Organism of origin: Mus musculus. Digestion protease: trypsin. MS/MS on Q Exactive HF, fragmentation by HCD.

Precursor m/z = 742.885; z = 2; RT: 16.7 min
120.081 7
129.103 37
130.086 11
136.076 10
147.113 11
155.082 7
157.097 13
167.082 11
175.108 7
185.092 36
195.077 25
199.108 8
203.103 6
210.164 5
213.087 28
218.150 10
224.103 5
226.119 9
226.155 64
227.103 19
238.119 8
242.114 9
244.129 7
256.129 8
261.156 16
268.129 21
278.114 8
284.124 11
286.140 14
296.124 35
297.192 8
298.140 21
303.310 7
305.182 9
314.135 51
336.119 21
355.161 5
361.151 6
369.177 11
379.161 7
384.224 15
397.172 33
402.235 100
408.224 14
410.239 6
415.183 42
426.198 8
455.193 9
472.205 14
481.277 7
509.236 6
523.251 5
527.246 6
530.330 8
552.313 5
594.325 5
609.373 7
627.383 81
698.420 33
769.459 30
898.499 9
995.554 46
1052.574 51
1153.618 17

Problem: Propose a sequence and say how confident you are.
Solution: (+42.01)-STTTGPEAAPKPSAK (0.99)

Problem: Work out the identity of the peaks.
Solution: y1 +K at 147.113, y2 +A at 218.150, y3 +S at 305.182, y4 +P at 402.235, y5 +K at 530.330, y6 +P at 627.383, y7 +A at 698.420, y8 +A at 769.459, y9 +E at 898.499, y10 +P at 995.554, y11 +G at 1052.574, y12 +T at 1153.618, y1-H2O at 129.103, y1-NH3 at 130.086, y4-H2O at 384.224, y6-H2O at 609.373, b2-H2O at 213.087, b3-H2O at 314.135, b4-H2O at 415.183, b5-H2O at 472.205, a2 at 203.103, internal GP at 155.082, internal PS-CO at 157.097, internal PS-H2O at 167.082, internal PS at 185.092, internal PE-CO at 199.108, internal PK at 226.155, internal PE at 227.103, internal TGP-H2O at 238.119, internal TGP at 256.129, internal GPE at 284.124, internal APK at 297.192, internal PEA at 298.140, internal GPEA at 355.161, internal PEAA at 369.177, internal PKPS at 410.239, internal PKPSA at 481.277, internal PEAAPK at 594.325

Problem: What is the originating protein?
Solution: Epidermal growth factor receptor kinase substrate 8-like protein 1 (Eps8l1, Q8R5F8), residues 2 to 16.

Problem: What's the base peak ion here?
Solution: The signal at m/z 402.235 corresponds to y4, namely the last 4 residues (PSAK), charge 1+.